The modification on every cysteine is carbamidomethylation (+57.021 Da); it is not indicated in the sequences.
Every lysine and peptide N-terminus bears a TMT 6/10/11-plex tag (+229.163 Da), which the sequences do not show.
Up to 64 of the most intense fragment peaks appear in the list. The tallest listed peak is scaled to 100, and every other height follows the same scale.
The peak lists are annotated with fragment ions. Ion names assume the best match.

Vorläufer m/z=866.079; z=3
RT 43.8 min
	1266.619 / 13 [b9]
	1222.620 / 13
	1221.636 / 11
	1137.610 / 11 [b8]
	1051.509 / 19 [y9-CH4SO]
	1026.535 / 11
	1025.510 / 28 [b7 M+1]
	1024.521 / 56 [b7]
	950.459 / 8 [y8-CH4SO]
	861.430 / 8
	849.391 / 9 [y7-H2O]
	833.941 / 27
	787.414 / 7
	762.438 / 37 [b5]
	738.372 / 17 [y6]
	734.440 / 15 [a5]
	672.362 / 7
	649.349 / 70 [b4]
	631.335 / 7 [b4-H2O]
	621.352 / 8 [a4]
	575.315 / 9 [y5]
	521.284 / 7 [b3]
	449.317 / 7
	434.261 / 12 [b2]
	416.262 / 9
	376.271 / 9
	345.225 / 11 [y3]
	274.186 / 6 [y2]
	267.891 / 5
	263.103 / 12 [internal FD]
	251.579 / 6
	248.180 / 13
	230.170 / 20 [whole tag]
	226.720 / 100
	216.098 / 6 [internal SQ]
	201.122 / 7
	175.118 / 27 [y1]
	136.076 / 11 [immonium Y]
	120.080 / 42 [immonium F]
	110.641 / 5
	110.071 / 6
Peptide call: GFSQIFDLESQTM(ox)EYTEAVR - confident, 99%
Modifications: oxidation on M13; Molecular formula: C111[13C]4H175N26[15N]O39S; Share of listed intensity explained: 65%; Bonds covered: 12 of 19; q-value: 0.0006; Order taken from the database: G1-F2, F6-D7, S10-E14, T16-E17

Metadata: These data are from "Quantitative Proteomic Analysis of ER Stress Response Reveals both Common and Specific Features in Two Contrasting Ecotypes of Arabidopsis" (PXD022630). Source species: Arabidopsis thaliana. Sample details: material: whole seedlings. Proteolysis was carried out with trypsin. Which instrument and fragmentation? Q Exactive and HCD.